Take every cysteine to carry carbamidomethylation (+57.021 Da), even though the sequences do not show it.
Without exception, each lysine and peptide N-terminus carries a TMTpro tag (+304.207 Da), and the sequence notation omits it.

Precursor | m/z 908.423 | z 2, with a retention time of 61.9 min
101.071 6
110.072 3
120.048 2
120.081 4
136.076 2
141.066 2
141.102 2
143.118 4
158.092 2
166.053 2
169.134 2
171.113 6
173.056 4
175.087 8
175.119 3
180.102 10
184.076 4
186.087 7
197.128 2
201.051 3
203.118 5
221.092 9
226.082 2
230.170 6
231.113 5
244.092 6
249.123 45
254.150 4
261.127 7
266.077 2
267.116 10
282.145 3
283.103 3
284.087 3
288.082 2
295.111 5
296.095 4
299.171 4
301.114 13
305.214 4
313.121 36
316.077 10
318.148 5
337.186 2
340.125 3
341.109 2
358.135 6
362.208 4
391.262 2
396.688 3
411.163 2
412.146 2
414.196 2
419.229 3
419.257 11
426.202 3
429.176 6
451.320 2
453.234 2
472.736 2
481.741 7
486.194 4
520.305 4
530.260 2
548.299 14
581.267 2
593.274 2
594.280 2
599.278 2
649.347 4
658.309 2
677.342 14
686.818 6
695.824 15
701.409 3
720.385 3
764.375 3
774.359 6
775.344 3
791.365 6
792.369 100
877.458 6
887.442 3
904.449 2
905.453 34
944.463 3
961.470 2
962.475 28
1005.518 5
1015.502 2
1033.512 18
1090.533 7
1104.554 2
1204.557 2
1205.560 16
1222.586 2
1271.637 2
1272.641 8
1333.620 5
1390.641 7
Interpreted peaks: y2 +M[+15.9949]F = 313.121; y3 +L = 426.202; b1 +N = 419.257; b2 +E = 548.299; b3 +E = 677.342; b4 +D = 792.369; b5 +I = 905.453; b6 +G = 962.475; b7 +A = 1033.512; b8 +G = 1090.533; b9 +D = 1205.560; b10 +Q = 1333.620; b11 +G = 1390.641; y2-64 = 249.123; y2-18 = 295.111; y3-64 = 362.208; y4-64 = 419.229; b4-18 = 774.359; b4-17 = 775.344; b5-18 = 887.442; b6-18 = 944.463; b7-18 = 1015.502; a1 = 391.262; a2 = 520.305; a3 = 649.347; a4 = 764.375; a5 = 877.458; a7 = 1005.518; IG-28 internal = 143.118; QG-28 internal = 158.092; IG internal = 171.113; GD internal = 173.056; QG internal = 186.087; DQ internal = 244.092; LM[+15.9949] internal = 261.127; QGL internal = 299.171; GDQ internal = 301.114; GLM[+15.9949] internal = 318.148; GDQG internal = 358.135; DQGL internal = 414.196; imm Q = 101.071; imm F = 120.081; cleaved tag = 305.214
Sequence: NEEDIGAGDQGLM[+15.9949]F
Confidence: 0.99
Formula: C70[13C]7H119N17[15N]2O29S
Bond coverage: 12 of 13
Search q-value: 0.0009
Protein: S-adenosylmethionine synthase isoform type-2 (MAT2A, P31153)
Residues: 126-139
Precursor neutral mass: 1814.831 Da

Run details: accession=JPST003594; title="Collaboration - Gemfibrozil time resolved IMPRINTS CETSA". Origin (species): Homo sapiens. The peptides come from proteins digested with trypsin. For these measurements the instrument was Q Exactive and fragmentation was done by HCD.